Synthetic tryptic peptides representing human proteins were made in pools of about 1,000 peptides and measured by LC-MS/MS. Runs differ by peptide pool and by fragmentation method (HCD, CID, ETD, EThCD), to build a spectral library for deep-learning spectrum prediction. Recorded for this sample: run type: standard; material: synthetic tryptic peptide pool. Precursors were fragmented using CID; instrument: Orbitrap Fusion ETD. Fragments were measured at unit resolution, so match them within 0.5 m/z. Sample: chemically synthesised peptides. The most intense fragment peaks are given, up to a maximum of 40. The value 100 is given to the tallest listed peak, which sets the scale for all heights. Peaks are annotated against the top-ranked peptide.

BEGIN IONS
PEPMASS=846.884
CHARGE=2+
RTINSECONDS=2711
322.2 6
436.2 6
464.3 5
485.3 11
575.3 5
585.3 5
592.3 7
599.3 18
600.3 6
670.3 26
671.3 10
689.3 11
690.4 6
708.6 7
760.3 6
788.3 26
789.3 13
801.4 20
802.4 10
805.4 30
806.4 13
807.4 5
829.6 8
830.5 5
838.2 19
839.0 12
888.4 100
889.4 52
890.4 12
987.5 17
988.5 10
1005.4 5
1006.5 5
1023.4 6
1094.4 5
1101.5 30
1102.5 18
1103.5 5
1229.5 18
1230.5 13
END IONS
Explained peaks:
| m/z | ion |
|---|---|
| 888.4 | y7 |
| 889.4 | y7 M+1 |
| 1101.5 | y9 |
| 805.4 | b7 |
| 788.3 | b7-NH3 |
| 670.3 | y5 |
| 801.4 | y6 |
| 838.2 | precursor-H2O++ |
| 599.3 | y4 |
| 1102.5 | y9 M+1 |
| 1229.5 | y10 |
| 987.5 | y8 |
| 789.3 | b7-NH3 M+1 |
| 1230.5 | y10 M+1 |
| 806.4 | b7 M+1 |
| 485.3 | y3 |
| 689.3 | b6-NH3 |
| 988.5 | y8 M+1 |
| 671.3 | y5 M+1 |
| 802.4 | y6 M+1 |
| 708.6 | y11++ |
| 592.3 | b5 |
| 322.2 | y2 |
| 600.3 | y4 M+1 |
| 436.2 | a4 |
| 690.4 | b6-NH3 M+1 |
| 1023.4 | b9 |
| 1094.4 | b10 |
| 1006.5 | b9-NH3 |
| 1005.4 | b9-H2O |
| 464.3 | b4 |
| 575.3 | b5-NH3 |
Match: YGGWQNVSMANYFR
ID confidence: 0.99
Lower-ranked matches: nothing close
Calculated mass: 1691.7515 Da | Matched intensity: 90% | Cleavages seen: 10 of 13 | Order taken from the database: Y1-G3, F13-R14